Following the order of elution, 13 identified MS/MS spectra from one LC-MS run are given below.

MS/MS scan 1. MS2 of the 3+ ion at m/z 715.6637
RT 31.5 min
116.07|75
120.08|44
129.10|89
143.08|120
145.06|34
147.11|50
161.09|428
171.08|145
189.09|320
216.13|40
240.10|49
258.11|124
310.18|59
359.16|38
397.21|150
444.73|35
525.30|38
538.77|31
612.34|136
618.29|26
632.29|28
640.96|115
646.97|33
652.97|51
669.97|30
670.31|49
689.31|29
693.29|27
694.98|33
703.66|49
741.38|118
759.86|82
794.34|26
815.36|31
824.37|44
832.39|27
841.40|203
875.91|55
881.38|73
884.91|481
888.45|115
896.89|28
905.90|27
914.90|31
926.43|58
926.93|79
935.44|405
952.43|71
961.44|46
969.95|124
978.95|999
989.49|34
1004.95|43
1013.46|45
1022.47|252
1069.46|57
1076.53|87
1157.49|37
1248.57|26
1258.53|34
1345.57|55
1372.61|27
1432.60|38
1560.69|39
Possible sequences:
* TSSTSYNRGDSTFESKSYK - 99%
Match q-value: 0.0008 | Order taken from the database: N7-R8, G9-D10
Fragment matches: F immonium = 120.08 | y1-H2O = 129.10 | y1 = 147.11 | a2 = 161.09 | b2-H2O = 171.08 | b2 = 189.09 | internal-SK = 216.13 | b3-H2O = 258.11 | y2 = 310.18 | b4-H2O = 359.16 | y3 = 397.21 | y7++ = 444.73 | y4 = 525.30 | y9++ = 538.77 | y5 = 612.34 | y17+++ = 652.97 | y6 = 741.38 | y13++ = 759.86 | y14-H2O++ = 832.39 | y14++ = 841.40 | y15-H2O++ = 875.91 | y15++ = 884.91 | y7 = 888.45 | y16-H2O++ = 926.43 | y16-NH3++ = 926.93 | y16++ = 935.44 | y17-H2O++ = 969.95 | y17++ = 978.95 | y8 = 989.49 | y18-H2O++ = 1013.46 | y18++ = 1022.47 | b10 = 1069.46 | y9 = 1076.53 | y11 = 1248.57

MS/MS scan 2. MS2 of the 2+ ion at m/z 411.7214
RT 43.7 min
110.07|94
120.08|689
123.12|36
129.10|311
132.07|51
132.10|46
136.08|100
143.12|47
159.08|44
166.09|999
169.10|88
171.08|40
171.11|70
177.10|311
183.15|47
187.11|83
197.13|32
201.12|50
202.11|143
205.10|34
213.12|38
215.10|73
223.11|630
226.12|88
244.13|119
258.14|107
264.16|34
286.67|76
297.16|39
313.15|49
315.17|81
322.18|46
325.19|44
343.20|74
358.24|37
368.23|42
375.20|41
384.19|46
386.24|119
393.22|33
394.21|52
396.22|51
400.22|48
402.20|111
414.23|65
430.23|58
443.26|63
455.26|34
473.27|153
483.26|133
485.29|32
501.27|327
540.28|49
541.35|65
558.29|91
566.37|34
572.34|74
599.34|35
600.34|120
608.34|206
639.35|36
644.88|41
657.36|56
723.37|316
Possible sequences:
* VDKSAVGF - 99%
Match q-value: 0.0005 | Order taken from the database: none
Fragment matches: F immonium = 120.08 | internal-AV-CO = 143.12 | internal-SA = 159.08 | y1 = 166.09 | internal-AV = 171.11 | a2 = 187.11 | y2-H2O = 205.10 | b2 = 215.10 | y2 = 223.11 | internal-DK = 244.13 | internal-SAV = 258.14 | internal-SAVG = 315.17 | y3 = 322.18 | b3-H2O = 325.19 | b3 = 343.20 | internal-KSAV = 386.24 | internal-DKSA = 402.20 | b4 = 430.23 | a5 = 473.27 | b5-H2O = 483.26 | b5 = 501.27 | a6 = 572.34 | b6 = 600.34 | y6 = 608.34 | b7-H2O = 639.35 | b7 = 657.36 | y7 = 723.37

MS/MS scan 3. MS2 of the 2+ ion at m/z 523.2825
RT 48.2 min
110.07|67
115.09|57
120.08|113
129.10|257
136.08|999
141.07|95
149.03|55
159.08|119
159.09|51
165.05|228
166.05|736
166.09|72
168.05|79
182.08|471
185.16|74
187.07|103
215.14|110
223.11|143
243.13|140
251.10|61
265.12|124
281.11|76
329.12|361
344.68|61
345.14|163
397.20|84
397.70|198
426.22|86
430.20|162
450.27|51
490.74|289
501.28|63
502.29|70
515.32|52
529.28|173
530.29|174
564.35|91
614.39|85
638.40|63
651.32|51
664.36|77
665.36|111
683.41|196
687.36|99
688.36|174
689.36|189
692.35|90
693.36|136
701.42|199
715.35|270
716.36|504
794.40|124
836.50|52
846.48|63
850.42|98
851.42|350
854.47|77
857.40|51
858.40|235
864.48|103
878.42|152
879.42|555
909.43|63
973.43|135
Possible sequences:
* KVISSVSYY - 99%
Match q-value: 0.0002 | Order taken from the database: K1-S5
Fragment matches: Y immonium = 136.08 | y1 = 182.08 | y2 = 345.14 | b5 = 515.32 | b6 = 614.39 | b7-H2O = 683.41 | b7 = 701.42 | b8-H2O = 846.48 | b8 = 864.48
Further peaks fit a co-eluting peptide: ADSRVWYM[+15.9949], 2+, precursor 522.23. Ions: y1 = 166.05 | b2 = 187.07 | y2 = 329.12 | b4 = 430.20 | b5 = 529.28 | b6 = 715.35 | y6 = 857.40 | b7 = 878.42

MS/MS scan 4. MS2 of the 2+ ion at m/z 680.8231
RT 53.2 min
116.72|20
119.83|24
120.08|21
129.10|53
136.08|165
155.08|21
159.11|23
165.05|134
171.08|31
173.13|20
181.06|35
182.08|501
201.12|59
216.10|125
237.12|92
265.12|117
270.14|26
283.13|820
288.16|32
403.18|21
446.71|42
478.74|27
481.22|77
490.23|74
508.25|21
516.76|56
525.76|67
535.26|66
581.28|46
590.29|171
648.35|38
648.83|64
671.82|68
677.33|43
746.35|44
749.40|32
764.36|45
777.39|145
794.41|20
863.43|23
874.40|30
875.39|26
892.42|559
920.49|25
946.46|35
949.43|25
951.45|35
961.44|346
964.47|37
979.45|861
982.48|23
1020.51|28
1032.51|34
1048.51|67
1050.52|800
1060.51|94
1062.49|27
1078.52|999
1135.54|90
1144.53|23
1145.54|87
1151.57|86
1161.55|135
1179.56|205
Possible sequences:
* SQYRLEDSVTY - 99%
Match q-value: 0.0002 | Order taken from the database: S1-Q2
Fragment matches: Y immonium = 136.08 | internal-VT-CO = 173.13 | y1 = 182.08 | internal-VT = 201.12 | b2 = 216.10 | y2-H2O = 265.12 | internal-SVT-H2O = 270.14 | y2 = 283.13 | internal-SVT = 288.16 | internal-DSVT = 403.18 | b7++ = 446.71 | b8-H2O++ = 481.22 | b8++ = 490.23 | b4 = 535.26 | b10-H2O++ = 581.28 | b10++ = 590.29 | b5 = 648.35 | p-H2O++ = 671.82 | a6 = 749.40 | b6 = 777.39 | b7-H2O = 874.40 | b7-NH3 = 875.39 | b7 = 892.42 | a8 = 951.45 | b8-H2O = 961.44 | y8-H2O = 964.47 | b8 = 979.45 | y8 = 982.48 | a9 = 1050.52 | b9-H2O = 1060.51 | b9 = 1078.52 | y9 = 1145.54 | a10 = 1151.57 | b10-H2O = 1161.55 | b10 = 1179.56

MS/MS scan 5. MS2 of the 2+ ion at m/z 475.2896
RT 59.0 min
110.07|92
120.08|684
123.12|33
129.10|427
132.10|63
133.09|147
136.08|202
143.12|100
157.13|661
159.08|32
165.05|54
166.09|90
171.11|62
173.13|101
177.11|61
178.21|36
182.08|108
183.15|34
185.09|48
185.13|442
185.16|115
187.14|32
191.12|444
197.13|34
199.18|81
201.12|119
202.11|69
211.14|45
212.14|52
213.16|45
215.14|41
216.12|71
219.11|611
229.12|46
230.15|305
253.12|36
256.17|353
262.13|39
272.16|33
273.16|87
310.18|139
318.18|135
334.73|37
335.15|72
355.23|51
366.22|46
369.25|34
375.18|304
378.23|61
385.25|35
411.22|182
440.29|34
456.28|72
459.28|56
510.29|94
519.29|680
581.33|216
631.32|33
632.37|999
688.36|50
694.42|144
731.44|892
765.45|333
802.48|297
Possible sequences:
* ALALAVTKY - 99%
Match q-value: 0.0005 | Order taken from the database: A1-L2
Fragment matches: Y immonium = 136.08 | a2 = 157.13 | y1 = 182.08 | b2 = 185.13 | b3 = 256.17 | internal-AVT = 272.16 | y2 = 310.18 | internal-ALAV = 355.23 | b4 = 369.25 | internal-LAVT = 385.25 | y3 = 411.22 | b5 = 440.29 | y4 = 510.29 | y5 = 581.33 | y6 = 694.42 | y7 = 765.45
Further peaks fit a co-eluting peptide: FAVIGRSSL, 2+, precursor 475.28. Ions: y1 = 132.10 | b2 = 219.11 | b3 = 318.18 | y5 = 519.29 | y6 = 632.37 | y7 = 731.44 | y8 = 802.48

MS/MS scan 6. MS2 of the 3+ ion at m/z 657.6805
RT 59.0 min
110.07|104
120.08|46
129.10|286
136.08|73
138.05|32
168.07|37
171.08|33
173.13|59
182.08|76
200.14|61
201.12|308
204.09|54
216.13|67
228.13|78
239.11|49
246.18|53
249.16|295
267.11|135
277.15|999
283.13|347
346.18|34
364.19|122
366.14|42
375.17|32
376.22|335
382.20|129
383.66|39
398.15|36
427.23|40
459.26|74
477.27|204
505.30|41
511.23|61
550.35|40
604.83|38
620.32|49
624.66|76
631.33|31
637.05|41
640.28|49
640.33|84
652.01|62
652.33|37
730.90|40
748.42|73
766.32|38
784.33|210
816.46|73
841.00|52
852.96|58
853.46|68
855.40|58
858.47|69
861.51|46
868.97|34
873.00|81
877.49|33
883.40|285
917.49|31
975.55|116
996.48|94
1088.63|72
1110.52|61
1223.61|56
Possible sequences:
* HEMIESGVINLKDATSKV - 99%
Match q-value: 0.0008 | Order taken from the database: S6-G7, A14-S16, K17-V18
Fragment matches: H immonium = 110.07 | a2 = 239.11 | y2 = 246.18 | b2 = 267.11 | b7-H2O++ = 383.66 | b3 = 398.15 | y5 = 505.30 | b4 = 511.23 | y6 = 620.32 | b5 = 640.28 | p-NH3+++ = 652.01 | y14++ = 730.90 | y7 = 748.42 | b7-H2O = 766.32 | b7 = 784.33 | y16++ = 852.96 | y16++ isotope = 853.46 | a8 = 855.40 | y8 = 861.51 | b8 = 883.40 | y17++ = 917.49 | y9 = 975.55 | b9 = 996.48 | y10 = 1088.63 | b10 = 1110.52 | b11 = 1223.61

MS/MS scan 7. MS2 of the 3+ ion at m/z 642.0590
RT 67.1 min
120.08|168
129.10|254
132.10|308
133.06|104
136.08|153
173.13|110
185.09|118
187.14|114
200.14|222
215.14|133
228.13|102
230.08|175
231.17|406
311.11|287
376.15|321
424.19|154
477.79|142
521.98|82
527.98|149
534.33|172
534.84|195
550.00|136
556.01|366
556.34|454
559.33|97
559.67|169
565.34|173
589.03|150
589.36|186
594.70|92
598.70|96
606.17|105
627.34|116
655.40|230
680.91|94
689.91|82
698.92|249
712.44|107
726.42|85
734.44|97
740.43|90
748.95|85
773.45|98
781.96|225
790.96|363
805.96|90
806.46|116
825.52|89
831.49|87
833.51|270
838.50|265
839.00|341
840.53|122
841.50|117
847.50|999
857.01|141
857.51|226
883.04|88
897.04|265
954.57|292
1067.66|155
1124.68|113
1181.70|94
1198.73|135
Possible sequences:
* NLKRVTLELGGKSPSIVL - 99%
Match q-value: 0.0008 | Order taken from the database: N1-L2, K3-T6, L7-E8, P14-S15
Fragment matches: y1 = 132.10 | internal-SP = 185.09 | internal-TL-CO = 187.14 | a2 = 200.14 | internal-TL = 215.14 | b2 = 228.13 | y2 = 231.17 | b8++ = 477.79 | b9++ = 534.33 | b9++ isotope = 534.84 | b12++ = 655.40 | b13-H2O++ = 689.91 | b13++ = 698.92 | b6 = 712.44 | b15-H2O++ = 781.96 | b15++ = 790.96 | b16-H2O++ = 838.50 | b16-NH3++ = 839.00 | b16++ = 847.50 | y9 = 857.51 | b17++ = 897.04 | b8 = 954.57 | b9 = 1067.66 | b10 = 1124.68 | b11 = 1181.70

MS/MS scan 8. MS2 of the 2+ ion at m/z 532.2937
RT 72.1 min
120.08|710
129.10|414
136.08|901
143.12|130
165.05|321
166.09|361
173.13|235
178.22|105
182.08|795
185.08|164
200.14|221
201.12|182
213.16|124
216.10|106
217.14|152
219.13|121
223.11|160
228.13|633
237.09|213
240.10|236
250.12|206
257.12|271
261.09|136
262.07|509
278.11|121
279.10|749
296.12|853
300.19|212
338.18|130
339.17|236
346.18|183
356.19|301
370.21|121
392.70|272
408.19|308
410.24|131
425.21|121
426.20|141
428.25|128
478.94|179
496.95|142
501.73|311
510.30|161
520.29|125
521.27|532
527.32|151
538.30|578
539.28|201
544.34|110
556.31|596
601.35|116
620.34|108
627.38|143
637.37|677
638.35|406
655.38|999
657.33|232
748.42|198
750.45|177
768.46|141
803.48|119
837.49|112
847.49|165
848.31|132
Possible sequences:
* QQVSLVINY - 99%
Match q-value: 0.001 | Order taken from the database: S4-L5
Fragment matches: Y immonium = 136.08 | internal-SL-CO = 173.13 | y1 = 182.08 | internal-QV-CO = 200.14 | internal-SL = 201.12 | internal-LV = 213.16 | internal-QV = 228.13 | b2-NH3 = 240.10 | b2 = 257.12 | y2-H2O = 278.11 | y2-NH3 = 279.10 | y2 = 296.12 | internal-VSL = 300.19 | b3-H2O = 338.18 | b3-NH3 = 339.17 | b3 = 356.19 | b4-H2O = 425.21 | b4-NH3 = 426.20 | internal-QVSL = 428.25 | b5-H2O = 538.30 | b5-NH3 = 539.28 | b5 = 556.31 | a6 = 627.38 | b6-H2O = 637.37 | b6-NH3 = 638.35 | b6 = 655.38 | b7-H2O = 750.45 | b7 = 768.46

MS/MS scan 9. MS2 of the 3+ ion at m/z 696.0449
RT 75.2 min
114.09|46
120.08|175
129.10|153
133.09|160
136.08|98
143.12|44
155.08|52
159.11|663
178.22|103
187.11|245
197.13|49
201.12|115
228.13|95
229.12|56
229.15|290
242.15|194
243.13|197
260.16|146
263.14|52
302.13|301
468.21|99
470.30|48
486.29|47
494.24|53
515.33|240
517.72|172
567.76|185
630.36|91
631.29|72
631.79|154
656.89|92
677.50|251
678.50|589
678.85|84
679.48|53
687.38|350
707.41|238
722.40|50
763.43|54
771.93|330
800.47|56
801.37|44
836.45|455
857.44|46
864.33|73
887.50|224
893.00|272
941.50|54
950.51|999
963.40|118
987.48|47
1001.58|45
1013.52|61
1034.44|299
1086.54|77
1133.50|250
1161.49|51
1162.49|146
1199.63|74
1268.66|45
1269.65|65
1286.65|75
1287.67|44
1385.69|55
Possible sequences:
* SVDLEETGRVLSIGDGIARV - 99%
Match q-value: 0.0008 | Order taken from the database: S1-V2, G8-R9, G16-V20
Fragment matches: a2 = 159.11 | b2 = 187.11 | internal-LS = 201.12 | internal-DL = 229.12 | internal-GIA = 242.15 | internal-LE = 243.13 | b3 = 302.13 | b9++ = 494.24 | y5 = 515.33 | y6 = 630.36 | y13++ = 656.89 | y7 = 687.38 | y14++ = 707.41 | y15++ = 771.93 | y8 = 800.47 | y16++ = 836.45 | y9 = 887.50 | y17++ = 893.00 | y18-H2O++ = 941.50 | y18++ = 950.51 | b9 = 987.48 | b10 = 1086.54 | b11 = 1199.63 | b12-H2O = 1268.66 | b12-H2O isotope = 1269.65 | b12 = 1286.65

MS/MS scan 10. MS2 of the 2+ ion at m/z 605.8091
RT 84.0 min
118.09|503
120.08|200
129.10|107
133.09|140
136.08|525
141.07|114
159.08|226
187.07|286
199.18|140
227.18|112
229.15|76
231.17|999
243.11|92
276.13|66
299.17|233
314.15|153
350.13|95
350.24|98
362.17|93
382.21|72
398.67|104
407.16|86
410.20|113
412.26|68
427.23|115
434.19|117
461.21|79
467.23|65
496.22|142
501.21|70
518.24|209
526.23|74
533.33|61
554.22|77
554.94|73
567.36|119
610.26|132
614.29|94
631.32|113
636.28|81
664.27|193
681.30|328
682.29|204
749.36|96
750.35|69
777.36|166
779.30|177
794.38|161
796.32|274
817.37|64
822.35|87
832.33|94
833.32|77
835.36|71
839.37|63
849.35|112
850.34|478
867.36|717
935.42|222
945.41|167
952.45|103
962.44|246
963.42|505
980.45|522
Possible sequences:
* GEYGFQNALIV - 99%
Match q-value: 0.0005 | Order taken from the database: G1-E2, Q6-N7
Fragment matches: y1 = 118.09 | F immonium = 120.08 | Y immonium = 136.08 | a2 = 159.08 | b2 = 187.07 | internal-LI-CO = 199.18 | internal-LI = 227.18 | y2 = 231.17 | internal-QN = 243.11 | internal-FQ = 276.13 | internal-NAL = 299.17 | internal-QNA = 314.15 | b3 = 350.13 | b4 = 407.16 | internal-NALI = 412.26 | internal-QNAL = 427.23 | internal-FQNA = 461.21 | internal-YGFQ = 496.22 | a5 = 526.23 | b5 = 554.22 | b6-H2O = 664.27 | b7-NH3 = 779.30 | b7 = 796.32 | a8 = 839.37 | b8-H2O = 849.35 | b8-NH3 = 850.34 | b8 = 867.36 | a9 = 952.45 | b9-H2O = 962.44 | b9-NH3 = 963.42 | b9 = 980.45

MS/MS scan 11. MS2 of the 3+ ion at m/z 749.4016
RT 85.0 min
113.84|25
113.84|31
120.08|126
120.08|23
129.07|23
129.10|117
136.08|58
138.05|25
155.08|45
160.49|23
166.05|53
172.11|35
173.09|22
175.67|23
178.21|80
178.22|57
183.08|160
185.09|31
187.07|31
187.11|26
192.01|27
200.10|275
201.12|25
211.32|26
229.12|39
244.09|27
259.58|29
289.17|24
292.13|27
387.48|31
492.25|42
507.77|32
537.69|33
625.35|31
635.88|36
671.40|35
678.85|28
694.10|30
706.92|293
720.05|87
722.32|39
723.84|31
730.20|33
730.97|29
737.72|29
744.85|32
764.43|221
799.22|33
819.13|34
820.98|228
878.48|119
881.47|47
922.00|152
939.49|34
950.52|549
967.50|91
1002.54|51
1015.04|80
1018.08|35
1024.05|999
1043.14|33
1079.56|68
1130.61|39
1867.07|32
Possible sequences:
* AQFGSDLDAATQQLLSRGVRL - 90%
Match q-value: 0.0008 | Order taken from the database: A1-Q2, T11-L21
Fragment matches: F immonium = 120.08 | internal-AT-H2O = 155.08 | a2 = 172.11 | internal-AT = 173.09 | b2-NH3 = 183.08 | internal-DA = 187.07 | b2 = 200.10 | internal-LS = 201.12 | internal-DL = 229.12 | internal-FGS = 292.13 | y11++ = 635.88 | y12++ = 671.40 | y13++ = 706.92 | y14++ = 764.43 | y15++ = 820.98 | y16++ = 878.48 | y17++ = 922.00 | y18++ = 950.52 | y19-H2O++ = 1015.04 | y19++ = 1024.05 | y20-NH3++ = 1079.56

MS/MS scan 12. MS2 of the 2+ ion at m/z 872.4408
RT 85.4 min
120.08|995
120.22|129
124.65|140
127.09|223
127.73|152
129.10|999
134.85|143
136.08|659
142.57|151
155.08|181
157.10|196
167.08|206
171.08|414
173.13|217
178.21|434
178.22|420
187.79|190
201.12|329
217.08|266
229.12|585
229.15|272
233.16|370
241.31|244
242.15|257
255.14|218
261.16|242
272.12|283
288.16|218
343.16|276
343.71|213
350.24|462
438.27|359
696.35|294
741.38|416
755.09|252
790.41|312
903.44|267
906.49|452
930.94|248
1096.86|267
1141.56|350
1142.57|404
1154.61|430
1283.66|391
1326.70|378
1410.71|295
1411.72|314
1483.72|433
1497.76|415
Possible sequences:
* FIDNIFRFTQAGSEV - 90%
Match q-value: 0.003 | Order taken from the database: F1-I2, D3-I5, F6-R7, F8-T9, Q10-G12, E14-V15
Fragment matches: F immonium = 120.08 | y2-H2O = 229.12 | a2 = 233.16 | b2 = 261.16 | internal-IDN = 343.16 | y14-NH3++ = 790.41 | b7 = 906.49 | y10 = 1141.56 | b9 = 1154.61 | b12 = 1410.71 | y13 = 1483.72 | b13 = 1497.76

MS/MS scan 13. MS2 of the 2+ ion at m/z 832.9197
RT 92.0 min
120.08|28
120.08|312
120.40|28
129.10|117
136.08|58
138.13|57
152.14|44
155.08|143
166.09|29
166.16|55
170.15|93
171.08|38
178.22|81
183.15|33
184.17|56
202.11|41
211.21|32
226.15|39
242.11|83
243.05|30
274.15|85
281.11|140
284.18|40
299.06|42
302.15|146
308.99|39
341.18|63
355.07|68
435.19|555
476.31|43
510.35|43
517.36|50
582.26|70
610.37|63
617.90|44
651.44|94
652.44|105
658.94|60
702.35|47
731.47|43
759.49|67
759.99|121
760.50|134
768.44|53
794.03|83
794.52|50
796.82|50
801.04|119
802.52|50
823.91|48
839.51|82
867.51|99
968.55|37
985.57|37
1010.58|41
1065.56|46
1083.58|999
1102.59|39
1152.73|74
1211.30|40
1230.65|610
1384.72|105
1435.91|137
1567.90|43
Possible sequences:
* [+42.0106]-AQVLRGTVTDFPGFD - 99%
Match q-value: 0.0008 | Order taken from the database: A1-Q2, L4-R5, G6-T7, P12-G13, F14-D15
Fragment matches: F immonium = 120.08 | internal-PG = 155.08 | b2 = 242.11 | y2 = 281.11 | internal-FPG = 302.15 | b3 = 341.18 | y4 = 435.19 | y5 = 582.26 | b5 = 610.37 | b7 = 768.44 | p-H2O++ = 823.91 | a8 = 839.51 | b8 = 867.51 | b9 = 968.55 | b10-H2O = 1065.56 | b10 = 1083.58 | b11 = 1230.65 | b13 = 1384.72

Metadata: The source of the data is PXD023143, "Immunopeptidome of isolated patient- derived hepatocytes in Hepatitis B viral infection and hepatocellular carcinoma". Sample: Homo sapiens. The sample: extract: HLA-I bound peptides (immunoprecipitation). There was no protease digestion in this experiment. Fragmentation: HCD; instrument: Orbitrap Fusion Lumos.